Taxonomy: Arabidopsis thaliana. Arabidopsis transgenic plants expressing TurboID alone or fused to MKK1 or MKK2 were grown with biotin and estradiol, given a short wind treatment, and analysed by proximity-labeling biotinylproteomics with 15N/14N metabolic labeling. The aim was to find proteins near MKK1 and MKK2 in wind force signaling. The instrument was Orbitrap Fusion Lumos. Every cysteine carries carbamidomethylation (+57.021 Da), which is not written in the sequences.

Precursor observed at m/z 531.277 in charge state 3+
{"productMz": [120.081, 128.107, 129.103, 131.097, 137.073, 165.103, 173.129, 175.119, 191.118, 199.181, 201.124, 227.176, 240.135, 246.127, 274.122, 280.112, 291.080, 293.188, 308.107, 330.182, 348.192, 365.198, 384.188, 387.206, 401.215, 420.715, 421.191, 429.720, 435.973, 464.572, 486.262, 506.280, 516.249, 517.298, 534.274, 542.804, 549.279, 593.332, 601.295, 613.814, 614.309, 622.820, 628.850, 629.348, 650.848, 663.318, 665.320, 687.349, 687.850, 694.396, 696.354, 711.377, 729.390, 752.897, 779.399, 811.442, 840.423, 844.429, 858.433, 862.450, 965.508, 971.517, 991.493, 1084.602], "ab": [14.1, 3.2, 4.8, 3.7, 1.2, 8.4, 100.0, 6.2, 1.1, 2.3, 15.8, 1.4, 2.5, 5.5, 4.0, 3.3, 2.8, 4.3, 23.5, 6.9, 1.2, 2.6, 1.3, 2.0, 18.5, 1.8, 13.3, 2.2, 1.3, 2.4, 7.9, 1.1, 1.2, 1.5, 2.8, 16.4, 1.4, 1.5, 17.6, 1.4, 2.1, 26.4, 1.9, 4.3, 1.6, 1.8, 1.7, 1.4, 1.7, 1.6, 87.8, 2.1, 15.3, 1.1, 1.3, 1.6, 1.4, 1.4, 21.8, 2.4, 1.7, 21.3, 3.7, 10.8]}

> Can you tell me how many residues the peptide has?
The peptide is 13 residues long.

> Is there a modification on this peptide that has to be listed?
No.

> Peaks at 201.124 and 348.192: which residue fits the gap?
A residue mass of 147.068, that of phenylalanine (F), matches the observed gap of 147.068.

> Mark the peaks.
175.119 y1 | 401.215 y3 | 601.295 y5 | 729.390 y6 | 365.198 y6^2 | 858.433 y7 | 429.720 y7^2 | 971.517 y8 | 486.262 y8^2 | 1084.602 y9 | 542.804 y9^2 | 622.820 y10^2 | 696.354 y11^2 | 464.572 y11^3 | 752.897 y12^2 | 201.124 b2 | 348.192 b3 | 384.188 y3-NH3 | 711.377 y6-H2O | 840.423 y7-H2O | 420.715 y7-H2O^2 | 613.814 y10-H2O^2 | 614.309 y10-NH3^2 | 687.349 y11-H2O^2 | 330.182 b3-H2O | 173.129 a2 | 199.181 internal II-CO | 227.176 internal II | 246.127 internal CI-CO | 274.122 internal CI | 280.112 internal FC-CO | 308.107 internal FC | 387.206 internal CII | 421.191 internal IFC | 516.249 internal CIIE | 534.274 internal IFCI | 120.081 F immonium | 687.850 y11-H2O^2 13C

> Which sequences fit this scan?
1) SIFCIIEKAEPER [0.99]